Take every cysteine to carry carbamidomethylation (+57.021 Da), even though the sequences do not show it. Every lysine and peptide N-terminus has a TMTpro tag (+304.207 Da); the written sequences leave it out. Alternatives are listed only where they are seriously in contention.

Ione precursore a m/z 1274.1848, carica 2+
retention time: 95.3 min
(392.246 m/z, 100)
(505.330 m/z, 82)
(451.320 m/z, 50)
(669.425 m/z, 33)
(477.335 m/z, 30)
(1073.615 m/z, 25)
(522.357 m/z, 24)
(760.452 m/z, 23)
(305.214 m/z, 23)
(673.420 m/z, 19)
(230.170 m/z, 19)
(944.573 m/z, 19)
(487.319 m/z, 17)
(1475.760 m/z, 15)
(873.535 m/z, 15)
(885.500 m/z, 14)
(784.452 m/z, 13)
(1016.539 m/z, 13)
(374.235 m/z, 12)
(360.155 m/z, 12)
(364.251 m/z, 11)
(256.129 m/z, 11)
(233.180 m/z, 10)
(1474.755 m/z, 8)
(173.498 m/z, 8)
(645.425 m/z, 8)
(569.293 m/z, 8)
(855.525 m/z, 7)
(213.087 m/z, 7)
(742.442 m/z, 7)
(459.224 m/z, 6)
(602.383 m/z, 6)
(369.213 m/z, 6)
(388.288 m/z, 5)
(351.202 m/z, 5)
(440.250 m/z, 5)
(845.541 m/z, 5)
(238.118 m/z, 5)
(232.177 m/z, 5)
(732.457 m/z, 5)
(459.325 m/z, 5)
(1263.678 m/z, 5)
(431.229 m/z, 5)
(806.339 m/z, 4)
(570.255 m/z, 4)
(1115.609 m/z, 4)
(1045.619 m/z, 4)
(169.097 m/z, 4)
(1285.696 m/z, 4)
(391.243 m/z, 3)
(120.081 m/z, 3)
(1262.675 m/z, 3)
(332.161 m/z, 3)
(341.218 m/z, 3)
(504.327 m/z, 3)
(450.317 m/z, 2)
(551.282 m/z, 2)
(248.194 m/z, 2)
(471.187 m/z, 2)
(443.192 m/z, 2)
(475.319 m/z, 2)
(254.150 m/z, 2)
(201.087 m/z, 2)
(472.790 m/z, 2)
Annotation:
120.081 → immonium F
169.097 → int PA
201.087 → int AE
213.087 → int PD
238.118 → int PAS-H2O
256.129 → int PAS
305.214 → cleaved tag
360.155 → int PDF
364.251 → a1
369.213 → int LPAS
392.246 → b1
440.250 → int PASLA
451.320 → y1
459.224 → int PDFV
477.335 → a2
487.319 → b2-H2O
505.330 → b2
522.357 → y2
569.293 → int PASLAE
602.383 → b3
645.425 → a4
669.425 → y3
673.420 → b4
732.457 → a5
742.442 → b5-H2O
760.452 → b5
784.452 → y4
845.541 → a6
855.525 → b6-H2O
873.535 → b6
885.500 → y5
944.573 → b7
1016.539 → y6
1045.619 → a8
1073.615 → b8
1115.609 → y7
1262.675 → y8
1285.696 → b10
1474.755 → y10
1475.760 → y10 13C
Peptide: SLPASLAEPDFVMTDFAK (confident, 99%)
Elemental formula: C104[13C]14H185N21[15N]4O34S
Precursor mass error: -1.5 ppm
Protein: Ubiquitin-like modifier-activating enzyme 1 (Uba1, Q5U300)
Residues: 305-322
Neutral mass: 2546.355 Da
Residues whose order the peaks leave open: P9-D10

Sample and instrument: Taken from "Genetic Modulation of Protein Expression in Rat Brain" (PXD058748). Species sampled: Rattus norvegicus. Conditions of this sample: material: whole brain. Peptides were produced with trypsin as the protease. Acquisition details: instrument Orbitrap Fusion, fragmentation HCD.